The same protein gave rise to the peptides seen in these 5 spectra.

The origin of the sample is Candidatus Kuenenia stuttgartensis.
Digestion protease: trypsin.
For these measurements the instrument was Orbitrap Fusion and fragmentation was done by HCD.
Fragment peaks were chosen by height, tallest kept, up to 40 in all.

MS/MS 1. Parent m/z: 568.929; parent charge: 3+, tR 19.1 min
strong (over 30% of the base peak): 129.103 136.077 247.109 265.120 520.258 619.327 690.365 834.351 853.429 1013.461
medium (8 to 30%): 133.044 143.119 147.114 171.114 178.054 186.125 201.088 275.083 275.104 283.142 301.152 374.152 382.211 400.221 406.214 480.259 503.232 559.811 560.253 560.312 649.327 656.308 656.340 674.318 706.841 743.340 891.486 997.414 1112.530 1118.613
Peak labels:
y(1)-H2O+: 129.103
Imm-C(cam): 133.044
Imm-Y: 136.077
AV-CO internal: 143.119
y(1)+: 147.114
AV internal: 171.114
GK internal: 186.125
a(2)+: 265.120
NC[Carbamidomethyl] internal: 275.083
b(2)-H2O+: 275.104
DGK internal: 301.152
VNC[Carbamidomethyl] internal: 374.152
DGKV internal: 400.221
y(3)+: 406.214
y(4)-NH3+: 503.232
y(4)+: 520.258
y(5)+: 619.327
y(11)++: 649.327
b(6)-H2O+: 674.318
y(6)+: 690.365
y(12)++: 706.841
b(7)-H2O+: 834.351
y(7)+: 853.429
b(8)-H2O+: 997.414
y(8)+: 1013.461
y(9)+: 1112.530
Plausible peptides:
1) EYDGKVC[Carbamidomethyl]YAVNC[Carbamidomethyl]VK (99%)

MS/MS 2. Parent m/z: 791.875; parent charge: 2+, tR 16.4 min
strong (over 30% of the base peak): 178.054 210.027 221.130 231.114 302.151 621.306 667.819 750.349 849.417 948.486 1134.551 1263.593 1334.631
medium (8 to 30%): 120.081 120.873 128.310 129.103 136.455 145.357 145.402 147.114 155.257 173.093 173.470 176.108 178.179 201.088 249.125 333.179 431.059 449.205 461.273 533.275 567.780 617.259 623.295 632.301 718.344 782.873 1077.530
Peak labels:
Imm-F: 120.081
y(1)-H2O+: 129.103
y(1)+: 147.114
TA internal: 173.093
AE internal: 201.088
a(2)+: 221.130
b(2)-H2O+: 231.114
b(2)+: 249.125
b(3)-H2O+: 302.151
y(3)+: 333.179
b(4)+: 449.205
y(4)+: 461.273
y(10)++: 567.780
b(6)-H2O+: 617.259
y(5)+: 621.306
y(11)-H2O++: 623.295
y(11)++: 632.301
y(12)++: 667.819
y(13)++: 718.344
y(6)+: 750.349
parent-H2O++: 782.873
y(7)+: 849.417
y(8)+: 948.486
y(9)+: 1077.530
y(10)+: 1134.551
y(11)+: 1263.593
y(12)+: 1334.631
Plausible peptides:
1) FTAEGEVVEC[Carbamidomethyl]KGEK (99%)

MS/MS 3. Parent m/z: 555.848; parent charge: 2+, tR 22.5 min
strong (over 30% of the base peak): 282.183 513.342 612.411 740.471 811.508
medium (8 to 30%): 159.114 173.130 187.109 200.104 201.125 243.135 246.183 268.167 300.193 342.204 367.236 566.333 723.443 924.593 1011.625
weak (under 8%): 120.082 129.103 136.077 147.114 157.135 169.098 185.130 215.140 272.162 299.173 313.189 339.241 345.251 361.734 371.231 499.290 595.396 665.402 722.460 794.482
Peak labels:
y(1)-H2O+: 129.103
y(1)+: 147.114
IA-CO internal: 157.135
a(2)+: 159.114
b(2)-H2O+: 169.098
SI-CO internal: 173.130
IA internal: 185.130
b(2)+: 187.109
AQ internal: 200.104
SI internal: 201.125
y(2)+: 246.183
VPA internal: 268.167
SIA internal: 272.162
b(3)-H2O+: 282.183
AQV internal: 299.173
b(3)+: 300.193
IAQ internal: 313.189
y(3)+: 345.251
VPAV internal: 367.236
b(4)+: 371.231
b(5)+: 499.290
y(5)+: 513.342
y(6)+: 612.411
y(7)-NH3+: 723.443
y(7)+: 740.471
y(8)-NH3+: 794.482
y(8)+: 811.508
y(9)+: 924.593
y(10)+: 1011.625
Plausible peptides:
1) VSIAQVPAVVK (99%)

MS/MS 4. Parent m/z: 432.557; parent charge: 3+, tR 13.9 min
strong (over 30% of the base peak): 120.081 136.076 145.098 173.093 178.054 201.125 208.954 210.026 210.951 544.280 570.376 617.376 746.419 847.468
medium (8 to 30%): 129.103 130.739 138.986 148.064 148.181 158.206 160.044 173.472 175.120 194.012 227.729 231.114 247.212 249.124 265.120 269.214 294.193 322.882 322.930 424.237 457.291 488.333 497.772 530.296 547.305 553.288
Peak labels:
Imm-F: 120.081
y(1)-H2O+: 129.103
a(2)+: 145.098
b(2)+: 173.093
y(7)++: 424.237
y(4)+: 488.333
y(8)++: 497.772
y(9)-H2O++: 553.288
y(5)+: 617.376
y(6)+: 746.419
y(7)+: 847.468
Plausible peptides:
1) TAEFTEEGKRK (99%)

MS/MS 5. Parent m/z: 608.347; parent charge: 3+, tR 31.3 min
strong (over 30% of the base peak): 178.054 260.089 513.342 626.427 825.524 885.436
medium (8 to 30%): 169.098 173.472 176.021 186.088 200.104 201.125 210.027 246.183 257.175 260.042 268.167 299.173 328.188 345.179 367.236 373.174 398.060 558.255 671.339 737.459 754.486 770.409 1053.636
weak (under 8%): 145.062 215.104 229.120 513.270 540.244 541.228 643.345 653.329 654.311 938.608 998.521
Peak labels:
b(2)+: 145.062
PA internal: 169.098
GQ internal: 186.088
AQ internal: 200.104
DI-CO internal: 201.125
VD internal: 215.104
DI internal: 229.120
y(2)+: 246.183
y(5)++: 257.175
b(3)+: 260.089
PAV internal: 268.167
IGQ internal: 299.173
IVD internal: 328.188
a(4)+: 345.179
PAVV internal: 367.236
b(4)+: 373.174
y(5)+: 513.342
b(6)-H2O+: 540.244
b(6)-NH3+: 541.228
b(6)+: 558.255
y(6)+: 626.427
a(7)+: 643.345
b(7)-H2O+: 653.329
b(7)-NH3+: 654.311
b(7)+: 671.339
y(7)-NH3+: 737.459
y(7)+: 754.486
b(8)+: 770.409
y(8)+: 825.524
b(9)+: 885.436
y(9)+: 938.608
b(10)+: 998.521
y(10)+: 1053.636
Plausible peptides:
1) SGDIGQIVDIAQIPAVVK (99%)

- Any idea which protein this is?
  Putative beta-lactamase-inhibitor-like PepSY-like domain-containing protein (KsCSTR_11970, Q1PYA3, Kuenenia stuttgartiensis).

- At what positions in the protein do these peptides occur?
  SGDIGQIVDIAQIPAVVK (40-57), EYDGKVCYAVNCVK (76-89), VSIAQVPAVVK (112-122), FTAEGEVVECKGEK (163-176), TAEFTEEGKRK (290-300).

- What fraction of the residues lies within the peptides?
  The peptides cover 68 of the 300 residues, i.e. 23%.